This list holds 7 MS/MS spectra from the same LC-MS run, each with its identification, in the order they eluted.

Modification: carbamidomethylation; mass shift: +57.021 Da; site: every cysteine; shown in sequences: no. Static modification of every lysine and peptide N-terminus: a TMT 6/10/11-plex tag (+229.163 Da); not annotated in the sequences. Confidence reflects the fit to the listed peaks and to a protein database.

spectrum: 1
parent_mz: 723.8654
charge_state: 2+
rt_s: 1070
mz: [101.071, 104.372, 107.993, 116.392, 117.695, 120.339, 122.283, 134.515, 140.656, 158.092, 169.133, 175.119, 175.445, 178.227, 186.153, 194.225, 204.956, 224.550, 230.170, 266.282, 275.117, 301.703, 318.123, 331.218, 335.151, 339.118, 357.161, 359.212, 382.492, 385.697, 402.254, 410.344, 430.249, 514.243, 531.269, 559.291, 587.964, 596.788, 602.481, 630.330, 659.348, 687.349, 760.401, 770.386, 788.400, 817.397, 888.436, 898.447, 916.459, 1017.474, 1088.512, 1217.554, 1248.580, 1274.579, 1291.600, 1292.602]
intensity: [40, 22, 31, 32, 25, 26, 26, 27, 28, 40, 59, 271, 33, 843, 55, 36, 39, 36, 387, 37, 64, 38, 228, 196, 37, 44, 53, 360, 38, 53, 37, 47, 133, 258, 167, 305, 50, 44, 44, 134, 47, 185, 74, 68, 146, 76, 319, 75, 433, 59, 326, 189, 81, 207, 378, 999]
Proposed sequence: EAEAGTQPVCR
How sure: 99%
Close rivals: none in contention
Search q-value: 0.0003; Protein match: Leucine-rich repeat-containing protein 14 (Lrrc14, Q569B5); Species: Rattus norvegicus
Ion assignments: {"Q immonium": 101.07, "y_1-NH3": 158.09, "y_1": 175.12, "tag ion": 230.17, "y_2-NH3": 318.12, "a_1": 331.22, "y_2": 335.15, "PVC internal": 357.16, "b_1": 359.21, "a_2": 402.25, "b_2": 430.25, "y_4-NH3": 514.24, "y_4": 531.27, "b_3": 559.29, "b_4": 630.33, "b_5": 687.35, "a_6": 760.40, "b_6-H2O": 770.39, "b_6": 788.40, "y_7": 817.40, "y_8": 888.44, "b_7-H2O": 898.45, "b_7": 916.46, "y_9": 1017.47, "y_10": 1088.51}

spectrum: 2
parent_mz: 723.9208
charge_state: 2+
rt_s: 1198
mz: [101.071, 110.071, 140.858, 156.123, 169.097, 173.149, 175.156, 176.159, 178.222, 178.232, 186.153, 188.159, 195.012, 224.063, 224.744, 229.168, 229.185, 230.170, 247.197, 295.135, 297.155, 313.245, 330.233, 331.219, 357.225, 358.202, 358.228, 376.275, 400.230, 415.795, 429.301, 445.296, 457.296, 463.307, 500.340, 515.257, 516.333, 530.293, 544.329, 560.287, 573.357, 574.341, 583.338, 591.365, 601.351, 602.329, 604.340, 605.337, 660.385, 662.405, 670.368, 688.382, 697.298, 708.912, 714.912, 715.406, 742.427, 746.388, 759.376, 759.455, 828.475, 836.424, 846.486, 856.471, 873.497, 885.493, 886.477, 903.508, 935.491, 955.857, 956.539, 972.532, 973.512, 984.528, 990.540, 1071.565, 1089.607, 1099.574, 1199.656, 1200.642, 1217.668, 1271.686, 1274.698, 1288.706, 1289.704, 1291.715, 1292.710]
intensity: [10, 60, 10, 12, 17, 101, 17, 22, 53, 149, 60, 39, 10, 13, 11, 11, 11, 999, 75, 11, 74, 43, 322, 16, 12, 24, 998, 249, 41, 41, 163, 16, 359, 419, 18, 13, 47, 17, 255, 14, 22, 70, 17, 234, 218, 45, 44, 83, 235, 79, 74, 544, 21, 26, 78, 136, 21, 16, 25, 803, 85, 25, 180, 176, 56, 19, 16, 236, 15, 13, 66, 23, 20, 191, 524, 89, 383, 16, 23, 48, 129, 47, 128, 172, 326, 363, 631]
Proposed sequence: QVSGSPAQSK
How sure: 99%
Close rivals: none in contention
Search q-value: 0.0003; Protein match: SH3 domain containing 21 (Sh3d21, F6PUS4); Species: Rattus norvegicus
Ion assignments: {"Q immonium": 101.07, "PA internal": 169.10, "tag ion": 230.17, "PAQ internal": 297.16, "a_1": 330.23, "b_1": 358.23, "y_1": 376.28, "a_2": 429.30, "y_2-H2O": 445.30, "b_2": 457.30, "y_2": 463.31, "a_3": 516.33, "b_3": 544.33, "y_3-H2O": 573.36, "y_3-NH3": 574.34, "b_4-H2O": 583.34, "y_3": 591.37, "b_4": 601.35, "a_5": 660.39, "y_4": 662.41, "b_5-H2O": 670.37, "b_5": 688.38, "precursor-H2O 2+": 714.91, "precursor-NH3 2+": 715.41, "y_5-NH3": 742.43, "y_5": 759.46, "y_6-H2O": 828.48, "y_6": 846.49, "b_7": 856.47, "y_7-H2O": 885.49, "y_7-NH3": 886.48, "y_7": 903.51, "a_8": 956.54, "y_8-H2O": 972.53, "y_8-NH3": 973.51, "b_8": 984.53, "y_8": 990.54, "b_9": 1071.57, "y_9": 1089.61}

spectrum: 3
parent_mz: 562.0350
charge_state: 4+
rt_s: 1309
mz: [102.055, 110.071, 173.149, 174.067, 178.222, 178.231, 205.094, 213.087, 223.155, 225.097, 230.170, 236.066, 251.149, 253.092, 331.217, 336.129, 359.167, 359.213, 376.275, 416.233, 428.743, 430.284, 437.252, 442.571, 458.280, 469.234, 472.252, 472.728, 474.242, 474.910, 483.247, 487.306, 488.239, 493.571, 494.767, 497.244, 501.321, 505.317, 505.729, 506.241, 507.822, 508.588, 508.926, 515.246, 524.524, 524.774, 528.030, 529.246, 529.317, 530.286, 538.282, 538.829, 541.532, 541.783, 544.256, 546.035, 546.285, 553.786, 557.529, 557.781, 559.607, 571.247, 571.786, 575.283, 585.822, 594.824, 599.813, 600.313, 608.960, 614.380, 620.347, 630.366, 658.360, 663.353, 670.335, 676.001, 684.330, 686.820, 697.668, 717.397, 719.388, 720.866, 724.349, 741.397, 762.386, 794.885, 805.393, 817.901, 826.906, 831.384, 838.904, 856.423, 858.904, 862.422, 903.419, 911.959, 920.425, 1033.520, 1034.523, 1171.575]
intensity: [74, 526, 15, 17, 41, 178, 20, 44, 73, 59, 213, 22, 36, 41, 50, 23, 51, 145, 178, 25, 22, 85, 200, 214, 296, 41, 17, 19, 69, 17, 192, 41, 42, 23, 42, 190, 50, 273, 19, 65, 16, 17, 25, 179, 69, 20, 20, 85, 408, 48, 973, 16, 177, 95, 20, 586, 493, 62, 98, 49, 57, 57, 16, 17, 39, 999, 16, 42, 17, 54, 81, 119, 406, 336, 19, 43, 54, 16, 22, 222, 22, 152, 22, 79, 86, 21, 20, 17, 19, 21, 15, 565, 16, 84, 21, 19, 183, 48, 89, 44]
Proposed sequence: EVAEM(+15.99)DHISDRPDEK
How sure: 99%
Close rivals: none in contention
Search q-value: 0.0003
Ion assignments: {"E immonium": 102.06, "H immonium": 110.07, "PD internal": 213.09, "HI-CO internal": 223.16, "DH-CO internal": 225.10, "tag ion": 230.17, "HI internal": 251.15, "DH internal": 253.09, "a_1": 331.22, "SDR internal": 359.17, "b_1": 359.21, "y_1": 376.28, "y_5-NH3 2+": 428.74, "a_2": 430.28, "y_5 2+": 437.25, "y_9 3+": 442.57, "b_2": 458.28, "ISDR internal": 472.25, "y_2-H2O": 487.31, "y_6 2+": 494.77, "a_3": 501.32, "y_2": 505.32, "b_7 2+": 529.25, "b_3": 529.32, "y_7 2+": 538.28, "precursor-CH4SO 4+": 546.04, "precursor-CH4SO 4+ iso1": 546.29, "precursor-H2O 4+": 557.53, "precursor-NH3 4+": 557.78, "y_8-H2O 2+": 585.82, "y_8 2+": 594.82, "y_3": 620.35, "a_4": 630.37, "b_4": 658.36, "y_9 2+": 663.35, "b_10 2+": 686.82, "y_4": 717.40, "y_10 2+": 720.87, "b_5-CH4SO": 741.40, "b_5": 805.39, "y_12-CH4SO 2+": 826.91, "b_6-CH4SO": 856.42, "y_12 2+": 858.90, "b_6": 920.43}

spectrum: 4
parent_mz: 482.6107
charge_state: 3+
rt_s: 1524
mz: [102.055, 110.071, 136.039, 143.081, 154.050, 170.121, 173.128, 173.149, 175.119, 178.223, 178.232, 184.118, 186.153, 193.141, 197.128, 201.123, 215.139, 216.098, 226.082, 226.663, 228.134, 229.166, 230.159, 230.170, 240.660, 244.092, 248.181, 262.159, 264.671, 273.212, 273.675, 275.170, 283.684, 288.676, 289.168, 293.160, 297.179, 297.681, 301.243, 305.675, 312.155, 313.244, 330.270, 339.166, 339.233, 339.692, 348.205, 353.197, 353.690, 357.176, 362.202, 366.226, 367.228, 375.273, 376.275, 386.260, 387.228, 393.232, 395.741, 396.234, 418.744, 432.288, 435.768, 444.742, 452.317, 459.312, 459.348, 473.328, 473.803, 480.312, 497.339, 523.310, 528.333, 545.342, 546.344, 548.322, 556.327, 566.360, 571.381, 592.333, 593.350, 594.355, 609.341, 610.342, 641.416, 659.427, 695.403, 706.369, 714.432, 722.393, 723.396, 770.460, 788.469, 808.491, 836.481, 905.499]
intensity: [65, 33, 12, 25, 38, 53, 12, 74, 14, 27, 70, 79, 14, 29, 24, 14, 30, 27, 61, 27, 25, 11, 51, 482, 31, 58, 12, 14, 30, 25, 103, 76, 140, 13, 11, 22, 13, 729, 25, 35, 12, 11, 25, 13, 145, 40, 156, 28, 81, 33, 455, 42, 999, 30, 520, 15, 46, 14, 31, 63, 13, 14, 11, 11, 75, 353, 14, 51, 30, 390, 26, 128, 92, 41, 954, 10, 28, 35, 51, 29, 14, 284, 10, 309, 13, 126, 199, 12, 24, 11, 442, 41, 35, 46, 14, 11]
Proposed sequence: HINELSM(+15.99)K
How sure: 99%
Close rivals: none in contention
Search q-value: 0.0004; Protein match: TBC1 domain family, member 15 (Tbc1d15, F7EZ89); Species: Rattus norvegicus
Ion assignments: {"E immonium": 102.06, "H immonium": 110.07, "LS-CO internal": 173.13, "b_1 2+": 184.12, "LS internal": 201.12, "NE-CO internal": 216.10, "NE-H2O internal": 226.08, "IN internal": 228.13, "y_2-CH4SO 2+": 230.16, "tag ion": 230.17, "b_2 2+": 240.66, "NE internal": 244.09, "y_2 2+": 262.16, "y_3-CH4SO 2+": 273.68, "b_3-H2O 2+": 288.68, "b_3-NH3 2+": 289.17, "b_3 2+": 297.68, "y_3 2+": 305.68, "INE-H2O internal": 339.17, "a_1": 339.23, "b_4-H2O 2+": 353.20, "b_4-NH3 2+": 353.69, "INE internal": 357.18, "b_4 2+": 362.20, "b_1": 367.23, "y_1": 376.28, "b_5 2+": 418.74, "a_2": 452.32, "y_2-CH4SO": 459.31, "b_2": 480.31, "y_2": 523.31, "y_3-CH4SO": 546.34, "a_3": 566.36, "y_3-H2O": 592.33, "b_3": 594.36, "y_3": 610.34, "y_4-CH4SO": 659.43, "a_4": 695.40, "b_4-NH3": 706.37, "b_4": 723.40, "y_5-CH4SO": 788.47, "a_5": 808.49, "b_5": 836.48, "b_6-H2O": 905.50}

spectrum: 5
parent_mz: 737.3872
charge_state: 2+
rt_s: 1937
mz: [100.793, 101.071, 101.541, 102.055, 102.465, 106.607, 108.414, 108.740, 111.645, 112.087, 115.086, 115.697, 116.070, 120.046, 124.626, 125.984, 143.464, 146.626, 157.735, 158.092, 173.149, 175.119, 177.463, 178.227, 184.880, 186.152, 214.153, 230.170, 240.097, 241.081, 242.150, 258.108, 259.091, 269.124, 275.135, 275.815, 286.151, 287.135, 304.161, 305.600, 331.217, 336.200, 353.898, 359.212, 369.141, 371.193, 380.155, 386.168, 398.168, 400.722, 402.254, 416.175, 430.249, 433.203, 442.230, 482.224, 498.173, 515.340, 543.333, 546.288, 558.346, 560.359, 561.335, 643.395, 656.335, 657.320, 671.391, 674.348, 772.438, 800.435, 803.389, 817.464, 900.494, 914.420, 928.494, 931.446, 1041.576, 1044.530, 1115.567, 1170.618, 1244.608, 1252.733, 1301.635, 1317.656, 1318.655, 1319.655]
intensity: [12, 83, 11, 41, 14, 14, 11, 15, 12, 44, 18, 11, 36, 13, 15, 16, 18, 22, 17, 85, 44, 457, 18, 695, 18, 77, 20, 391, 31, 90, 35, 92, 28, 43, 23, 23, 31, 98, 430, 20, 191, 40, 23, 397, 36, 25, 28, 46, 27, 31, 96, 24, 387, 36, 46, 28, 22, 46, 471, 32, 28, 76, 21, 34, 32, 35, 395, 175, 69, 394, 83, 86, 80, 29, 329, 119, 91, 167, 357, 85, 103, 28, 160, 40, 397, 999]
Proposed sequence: EALQEQLEER
How sure: 90%
Close rivals: none in contention
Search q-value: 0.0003; Protein match: Golgin subfamily A member 4 (Golga4, Q5U4E6); Species: Rattus norvegicus
Ion assignments: {"Q immonium": 101.07, "E immonium": 102.06, "R-NH3 immonium": 112.09, "y_1-NH3": 158.09, "y_1": 175.12, "LQ-CO internal": 214.15, "tag ion": 230.17, "QE-H2O internal": 240.10, "EE-H2O internal": 241.08, "LQ internal": 242.15, "QE internal": 258.11, "EE internal": 259.09, "y_2-H2O": 286.15, "y_2-NH3": 287.14, "y_2": 304.16, "a_1": 331.22, "b_1": 359.21, "LQE internal": 371.19, "QEQ internal": 386.17, "a_2": 402.25, "y_3-NH3": 416.18, "b_2": 430.25, "y_3": 433.20, "ALQE internal": 442.23, "a_3": 515.34, "b_3": 543.33, "y_4": 546.29, "a_4": 643.40, "y_5-H2O": 656.34, "y_5-NH3": 657.32, "b_4": 671.39, "y_5": 674.35, "a_5": 772.44, "b_5": 800.44, "y_6": 803.39, "a_6": 900.49, "y_7-NH3": 914.42, "b_6": 928.49, "y_7": 931.45, "b_7": 1041.58, "y_8": 1044.53, "y_9": 1115.57, "b_8": 1170.62}

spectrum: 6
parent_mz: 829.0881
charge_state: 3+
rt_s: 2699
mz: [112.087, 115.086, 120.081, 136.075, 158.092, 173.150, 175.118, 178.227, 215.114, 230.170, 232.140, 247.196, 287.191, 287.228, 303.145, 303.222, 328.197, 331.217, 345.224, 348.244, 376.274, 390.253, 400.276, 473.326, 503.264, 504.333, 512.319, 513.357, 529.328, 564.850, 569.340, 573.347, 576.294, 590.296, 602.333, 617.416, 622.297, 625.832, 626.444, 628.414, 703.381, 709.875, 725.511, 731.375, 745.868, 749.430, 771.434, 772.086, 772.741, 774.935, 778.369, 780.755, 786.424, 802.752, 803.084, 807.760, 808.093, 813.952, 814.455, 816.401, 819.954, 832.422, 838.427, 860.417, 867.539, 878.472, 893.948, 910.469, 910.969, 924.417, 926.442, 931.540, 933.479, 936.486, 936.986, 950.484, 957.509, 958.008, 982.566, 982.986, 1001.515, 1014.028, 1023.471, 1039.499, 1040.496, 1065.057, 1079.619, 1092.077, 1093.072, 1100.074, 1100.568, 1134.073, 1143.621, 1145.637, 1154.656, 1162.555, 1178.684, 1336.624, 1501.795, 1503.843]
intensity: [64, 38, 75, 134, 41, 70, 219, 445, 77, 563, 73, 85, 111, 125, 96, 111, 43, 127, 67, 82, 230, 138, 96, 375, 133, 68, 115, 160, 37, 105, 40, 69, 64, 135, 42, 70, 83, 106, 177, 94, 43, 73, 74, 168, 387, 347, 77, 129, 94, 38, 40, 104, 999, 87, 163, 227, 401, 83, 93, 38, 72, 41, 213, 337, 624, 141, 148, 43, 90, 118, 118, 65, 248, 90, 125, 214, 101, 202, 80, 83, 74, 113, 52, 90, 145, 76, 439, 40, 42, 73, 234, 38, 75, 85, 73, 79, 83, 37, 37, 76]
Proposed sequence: TSM(+15.99)TEEYRVPDGM(+15.99)VGLIIGR
How sure: 90%
Close rivals: none in contention
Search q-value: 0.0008; Protein match: Far upstream element-binding protein 2 (Khsrp, Q99PF5); Species: Rattus norvegicus
Ion assignments: {"R-NH3 immonium": 112.09, "Y immonium": 136.08, "y_1-NH3": 158.09, "y_1": 175.12, "y_2-NH3": 215.11, "tag ion": 230.17, "y_2": 232.14, "a_1": 303.22, "y_3-NH3": 328.20, "b_1": 331.22, "y_3": 345.22, "a_2": 390.25, "b_4-CH4SO": 602.33, "b_8 2+": 622.30, "y_6": 628.41, "b_5-CH4SO": 731.38, "precursor-CH4SO 3+": 807.76, "precursor-CH4SO 3+ iso1": 808.09, "b_6-CH4SO": 860.42, "y_9-CH4SO": 867.54, "y_16-CH4SO 2+": 878.47, "y_16 2+": 910.47, "y_16 2+ iso1": 910.97, "b_6": 924.42, "y_9": 931.54, "y_10-CH4SO": 982.57, "y_11-CH4SO": 1079.62, "y_11": 1143.62, "y_12-CH4SO": 1178.68}

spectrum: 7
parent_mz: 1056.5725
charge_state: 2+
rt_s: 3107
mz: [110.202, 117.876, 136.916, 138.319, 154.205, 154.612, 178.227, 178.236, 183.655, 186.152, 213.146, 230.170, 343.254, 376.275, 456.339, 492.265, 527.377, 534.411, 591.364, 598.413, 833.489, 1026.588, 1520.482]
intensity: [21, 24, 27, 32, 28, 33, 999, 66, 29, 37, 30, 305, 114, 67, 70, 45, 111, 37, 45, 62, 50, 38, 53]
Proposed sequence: LIAAYCSVGDIEGASK
How sure: 90%
Close rivals: none in contention
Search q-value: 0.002; Protein match: Leucine-rich PPR motif-containing protein, mitochondrial (Lrpprc, Q5SGE0); Species: Rattus norvegicus
Ion assignments: {"tag ion": 230.17, "b_1": 343.25, "y_1": 376.28, "b_2": 456.34, "b_3": 527.38, "y_4": 591.36, "b_4": 598.41, "y_6": 833.49}

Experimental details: In terms of species, the sample is from Rattus norvegicus. Digestion enzyme: trypsin. For these measurements the instrument was Q Exactive and fragmentation was done by HCD.